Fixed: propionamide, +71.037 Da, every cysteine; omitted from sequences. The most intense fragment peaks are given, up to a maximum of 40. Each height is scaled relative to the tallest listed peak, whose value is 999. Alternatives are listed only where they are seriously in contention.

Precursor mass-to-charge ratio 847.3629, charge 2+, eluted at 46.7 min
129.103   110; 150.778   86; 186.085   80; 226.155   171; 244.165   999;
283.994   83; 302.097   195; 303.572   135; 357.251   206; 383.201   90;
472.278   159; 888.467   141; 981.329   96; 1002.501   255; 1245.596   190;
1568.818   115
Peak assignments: 244.165 y2 +PK | 357.251 y3 +L | 472.278 y4 +D | 888.467 y8 | 1002.501 y9 +N | 1245.596 y11 +DQ | 302.097 b3 +DGE | 129.103 y1-H2O | 226.155 y2-H2O
Match: DGEM[Oxidation]DQNSDTLDLPK (confidence 0.99)
PTMs: oxidation on M4
Formula: C67H108N18O31S
Theoretical neutral mass: 1692.7149 Da
Precursor error: -2.1 ppm
Matched intensity: 78%
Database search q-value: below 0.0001
Protein: ARVCF delta catenin family member (ARVCF, A0A3Q1LPQ8)
Protein's organism: Bos taurus
Measured neutral mass: 1692.711 Da
Residues the ladder does not order: D1-E3, D5-Q6, S8-L11, P14-K15

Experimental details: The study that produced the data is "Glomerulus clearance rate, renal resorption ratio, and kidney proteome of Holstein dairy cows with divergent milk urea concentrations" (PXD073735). Sample source (organism): Bos taurus. Experimental condition: strain: German Holstein; material: kidney cortex and medulla; medium: total mixed ration, 15% crude protein. The protein sample was treated with trypsin for digestion. Instrument | Q Exactive HF.